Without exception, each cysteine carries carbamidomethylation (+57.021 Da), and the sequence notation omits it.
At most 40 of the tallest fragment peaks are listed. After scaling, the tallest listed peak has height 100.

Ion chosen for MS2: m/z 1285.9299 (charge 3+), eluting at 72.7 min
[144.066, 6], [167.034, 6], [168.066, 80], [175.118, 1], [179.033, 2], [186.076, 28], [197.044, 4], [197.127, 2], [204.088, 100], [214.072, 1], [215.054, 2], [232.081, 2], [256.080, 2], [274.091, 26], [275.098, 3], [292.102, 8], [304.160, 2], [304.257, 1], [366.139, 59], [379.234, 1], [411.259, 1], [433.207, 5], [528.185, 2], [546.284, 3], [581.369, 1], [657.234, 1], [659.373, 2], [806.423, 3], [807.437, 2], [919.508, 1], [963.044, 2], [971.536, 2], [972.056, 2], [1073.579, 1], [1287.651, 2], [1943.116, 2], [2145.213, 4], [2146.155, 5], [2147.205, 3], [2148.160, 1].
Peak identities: ox HexNAc fragment (144.066) | ox HexNAc-2H2O (168.066) | y1 (175.118) | ox HexNAc-H2O (186.076) | b2 (197.127) | ox HexNAc (204.088) | ox NeuAc-H2O (274.091) | ox NeuAc (292.102) | y2 (304.160) | ox HexHexNAc (366.139) | b4-H2O (379.234) | int PVTL (411.259) | y3 (433.207) | ox Hex2HexNAc (528.185) | y4 (546.284) | b6 (581.369) | ox HexHexNAcNeuAc (657.234) | y5 (659.373) | y7 (919.508) | Y0^2 (971.536) | Y1 (2145.213)
Suggested sequence: VPVTLALN(HexNAc4Hex5NeuAc1)NTLFLIEER (90%)
PTMs: an N-glycan of composition HexNAc4Hex5NeuAc1 on N8; Chemical formula: C162H267N27O79; Theoretical neutral mass: 3854.7705 Da; Error: -0.7 ppm; Share of listed intensity explained: 88%; Backbone bonds with an ion: 8 of 16; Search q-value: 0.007; Protein's organism: Homo sapiens; Precursor neutral mass: 3854.768 Da

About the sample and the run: Biological source: Homo sapiens. Sample details: material: whole ejaculate; clinical group: healthy normozoospermic fertile. Protein cleavage by trypsin. Data acquired on Q Exactive HF.